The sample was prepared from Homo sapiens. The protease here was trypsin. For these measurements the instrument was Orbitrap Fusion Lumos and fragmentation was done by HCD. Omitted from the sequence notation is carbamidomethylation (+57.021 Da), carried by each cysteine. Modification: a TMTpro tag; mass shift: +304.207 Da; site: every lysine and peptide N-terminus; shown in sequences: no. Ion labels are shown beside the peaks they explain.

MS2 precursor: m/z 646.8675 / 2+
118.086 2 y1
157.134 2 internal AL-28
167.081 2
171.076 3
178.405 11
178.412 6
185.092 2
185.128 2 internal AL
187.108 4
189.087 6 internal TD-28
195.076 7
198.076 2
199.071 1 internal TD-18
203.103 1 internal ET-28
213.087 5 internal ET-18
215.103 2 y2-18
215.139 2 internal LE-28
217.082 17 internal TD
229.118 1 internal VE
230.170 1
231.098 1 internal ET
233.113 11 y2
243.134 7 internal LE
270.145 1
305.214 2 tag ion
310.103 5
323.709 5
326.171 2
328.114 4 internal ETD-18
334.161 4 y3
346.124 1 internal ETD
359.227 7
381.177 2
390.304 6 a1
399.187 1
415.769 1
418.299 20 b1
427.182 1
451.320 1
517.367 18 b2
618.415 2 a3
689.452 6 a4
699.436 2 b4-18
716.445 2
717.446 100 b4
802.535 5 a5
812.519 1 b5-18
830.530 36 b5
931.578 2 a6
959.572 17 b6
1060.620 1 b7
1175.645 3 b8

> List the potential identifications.
1. IVEALETDV (0.99)

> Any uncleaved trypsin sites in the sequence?
None were missed.

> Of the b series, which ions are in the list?
b1, b2, b4, b5, b6, b7 and b8.

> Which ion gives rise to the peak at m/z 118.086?
The ion observed at m/z 118.086 is y1. It represents the last residue (V), charge 1+.